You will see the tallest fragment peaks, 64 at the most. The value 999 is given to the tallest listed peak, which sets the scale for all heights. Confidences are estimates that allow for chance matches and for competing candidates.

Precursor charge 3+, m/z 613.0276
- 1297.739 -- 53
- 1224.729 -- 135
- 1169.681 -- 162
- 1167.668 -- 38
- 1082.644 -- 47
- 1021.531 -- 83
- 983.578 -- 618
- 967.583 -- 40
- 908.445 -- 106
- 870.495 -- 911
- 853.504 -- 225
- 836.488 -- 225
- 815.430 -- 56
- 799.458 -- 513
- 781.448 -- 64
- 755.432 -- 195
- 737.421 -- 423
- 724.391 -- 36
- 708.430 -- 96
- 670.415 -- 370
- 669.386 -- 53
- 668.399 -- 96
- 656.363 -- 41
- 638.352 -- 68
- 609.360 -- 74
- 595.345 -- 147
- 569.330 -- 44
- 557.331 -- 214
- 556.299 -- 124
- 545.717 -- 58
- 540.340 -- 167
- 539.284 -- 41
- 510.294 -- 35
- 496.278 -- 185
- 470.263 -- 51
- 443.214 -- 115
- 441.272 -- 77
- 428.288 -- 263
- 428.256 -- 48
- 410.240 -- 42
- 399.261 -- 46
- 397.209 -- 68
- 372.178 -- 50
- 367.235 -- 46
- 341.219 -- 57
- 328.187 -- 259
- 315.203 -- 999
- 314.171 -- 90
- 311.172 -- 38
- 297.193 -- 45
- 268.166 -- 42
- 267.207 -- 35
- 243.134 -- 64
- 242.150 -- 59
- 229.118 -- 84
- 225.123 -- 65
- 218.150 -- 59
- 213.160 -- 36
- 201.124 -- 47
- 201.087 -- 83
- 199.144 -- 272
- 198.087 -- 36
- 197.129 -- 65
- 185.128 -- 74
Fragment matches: y(2) (218.150); y(3) (315.203); y(4) (428.288); y(5) (557.331); y(6) (670.415); y(7) (799.458); y(8) (870.495); y(9) (983.578); y(10) (1082.644); y(11) (1169.681); y(12) (1297.739); b(2) (199.144); b(3) (328.187); b(5) (540.340); b(6) (668.399); b(7) (755.432); b(9) (967.583); b(11) (1167.668); y(2)-NH3 (201.124); y(3)-H2O (297.193); y(7)-H2O (781.448); b(7)-H2O (737.421); b(8)-H2O (836.488); IA internal (185.128); AE internal (201.087); VL internal (213.160); EL-H2O internal (225.123); VE internal (229.118); LQ internal (242.150); EL internal (243.134); IAE internal (314.171); VLQ internal (341.219); ELE internal (372.178); VEVL internal (441.272); AELE internal (443.214); EVLQ internal (470.263)
Sequences that fit:
* VVEVLQSVIAELEIPAK - firm
Formula: C84H145N19O26 | Mass error: +0.1 ppm | Explained intensity: 77% | Backbone bonds with an ion: 13 of 16 | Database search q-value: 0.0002 | Source protein: Eukaryotic translation initiation factor 3 subunit C (NIP1, P32497) | Measured neutral mass: 1836.061 Da | Stretches of unproven order: V4-L5, A16-K17

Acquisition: Organism of origin: Saccharomyces cerevisiae. Experimental condition: material: affinity pull-down eluate. The proteins had been digested by trypsin. Instrument | Orbitrap Fusion Lumos. Note that fragments of known charge are reported as if singly charged.